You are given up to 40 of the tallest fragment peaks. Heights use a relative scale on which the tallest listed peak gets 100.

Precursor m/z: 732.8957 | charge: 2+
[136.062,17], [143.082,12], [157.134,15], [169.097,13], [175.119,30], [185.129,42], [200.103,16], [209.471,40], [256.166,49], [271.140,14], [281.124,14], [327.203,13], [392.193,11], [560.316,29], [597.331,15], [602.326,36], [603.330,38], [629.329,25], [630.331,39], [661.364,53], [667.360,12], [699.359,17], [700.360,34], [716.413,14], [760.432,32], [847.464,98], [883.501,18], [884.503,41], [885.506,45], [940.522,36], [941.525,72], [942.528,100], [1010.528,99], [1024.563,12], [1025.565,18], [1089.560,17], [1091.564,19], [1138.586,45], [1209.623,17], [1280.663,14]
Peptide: IAAAQYSVTGSAVAR
Confidence: 99%
Also possible: none in contention
Modified residues: none; Molecular formula: C63H105N19O21; Calculated monoisotopic mass: 1463.7732 Da; Precursor mass error: +2.5 ppm; Cleavages seen: 9 of 14; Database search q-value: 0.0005; Taxon: Mus musculus; Precursor neutral mass: 1463.777 Da; Residues whose order the peaks leave open: I1-A2, G10-A14
Annotation: 175.12 y1, 560.32 y6, 661.36 y7, 760.43 y8, 847.46 y9, 1010.53 y10, 1138.59 y11, 1209.62 y12, 1280.66 y13, 185.13 b2, 256.17 b3, 327.20 b4, 157.13 a2, 143.08 internal AA, 200.10 internal AQ, 271.14 internal AAQ

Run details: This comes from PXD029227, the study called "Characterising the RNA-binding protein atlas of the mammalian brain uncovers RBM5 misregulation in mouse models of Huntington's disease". Sample species: Mus musculus. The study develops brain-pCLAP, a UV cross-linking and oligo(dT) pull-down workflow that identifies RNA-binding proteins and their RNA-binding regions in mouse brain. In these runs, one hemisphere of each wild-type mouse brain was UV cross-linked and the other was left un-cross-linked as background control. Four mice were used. The protease used was trypsin. Tandem mass spectra were obtained by HCD.